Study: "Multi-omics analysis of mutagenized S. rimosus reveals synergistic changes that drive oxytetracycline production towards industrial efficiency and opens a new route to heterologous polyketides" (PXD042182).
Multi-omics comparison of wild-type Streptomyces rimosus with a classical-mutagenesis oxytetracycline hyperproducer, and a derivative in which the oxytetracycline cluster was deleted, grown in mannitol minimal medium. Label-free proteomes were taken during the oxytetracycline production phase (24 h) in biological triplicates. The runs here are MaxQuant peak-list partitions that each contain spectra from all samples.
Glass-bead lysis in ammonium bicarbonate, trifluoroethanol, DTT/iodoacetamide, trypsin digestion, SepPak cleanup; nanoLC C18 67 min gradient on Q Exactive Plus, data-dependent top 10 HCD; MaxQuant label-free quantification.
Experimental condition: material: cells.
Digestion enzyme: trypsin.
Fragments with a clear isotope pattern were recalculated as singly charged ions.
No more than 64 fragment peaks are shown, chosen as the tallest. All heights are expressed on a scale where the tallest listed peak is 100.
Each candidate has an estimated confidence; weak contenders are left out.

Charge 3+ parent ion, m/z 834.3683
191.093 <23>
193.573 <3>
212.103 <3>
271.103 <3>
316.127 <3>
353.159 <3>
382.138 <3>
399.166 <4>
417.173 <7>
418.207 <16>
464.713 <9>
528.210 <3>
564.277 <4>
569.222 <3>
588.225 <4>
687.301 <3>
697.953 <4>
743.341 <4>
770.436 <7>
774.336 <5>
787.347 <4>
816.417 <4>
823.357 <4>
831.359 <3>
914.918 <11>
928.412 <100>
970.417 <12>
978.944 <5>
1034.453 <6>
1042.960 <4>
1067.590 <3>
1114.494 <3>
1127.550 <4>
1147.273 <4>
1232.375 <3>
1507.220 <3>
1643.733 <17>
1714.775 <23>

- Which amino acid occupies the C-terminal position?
  That is arginine (R).

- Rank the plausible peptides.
  SGGNTQQNAGTDQDAKPGSGPDGGER
ID confidence: 99%

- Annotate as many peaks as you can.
  y4+	418.207
y7+	687.301
y8+	774.336
y9+	831.359
y10+	928.412
y10++	464.713
y12+	1127.550
y12++	564.277
y15++	743.341
y17+	1643.733
y18+	1714.775
y19++	914.918
y20++	978.944
y21++	1042.960
b4+	316.127
b5+	417.173
b8+	787.347
y20-NH3++	970.417
y21-NH3++	1034.453
b5-H2O+	399.166
b6-NH3+	528.210

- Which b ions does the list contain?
  b4, b5 and b8.

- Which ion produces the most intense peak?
  Ion y10+ is the peak at m/z 928.412: the last 10 residues (PGSGPDGGER), charge 1+.

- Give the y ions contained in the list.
  y4, y7, y8, y9, y10, y12, y15, y17, y18, y19, y20 and y21.